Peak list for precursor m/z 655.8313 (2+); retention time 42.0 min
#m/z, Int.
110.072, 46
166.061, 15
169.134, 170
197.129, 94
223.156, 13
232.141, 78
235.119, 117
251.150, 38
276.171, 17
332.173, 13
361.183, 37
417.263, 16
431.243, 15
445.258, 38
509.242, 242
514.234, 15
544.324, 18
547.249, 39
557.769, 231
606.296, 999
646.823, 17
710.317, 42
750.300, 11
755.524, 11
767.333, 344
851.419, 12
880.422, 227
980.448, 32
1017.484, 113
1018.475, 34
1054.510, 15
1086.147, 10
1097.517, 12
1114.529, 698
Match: VPPHLGYGEEGR
Confidence: 0.99
Modifications: none | Molecular formula: C58H87N17O18 | Cleavages seen: 9 of 11 | Observed mass: 1309.648 Da | Stretches of unproven order: G8-E9, G11-R12
Interpreted peaks:
606.296 y11++
1114.529 y10
767.333 y7
509.242 y9++
557.769 y10++
880.422 y8
169.134 a2
235.119 internal PH
1017.484 y9
197.129 b2
232.141 y2
110.072 Imm-H
710.317 y6
547.249 y5
445.258 internal PPHL
251.150 internal HL
361.183 y3
544.324 b5
276.171 b3-H2O
646.823 precursor-H2O++
431.243 b4
332.173 internal PPH
223.156 internal HL-CO
750.300 y7-NH3

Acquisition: Sample source (organism): Homo sapiens. Fragmentation was carried out by HCD.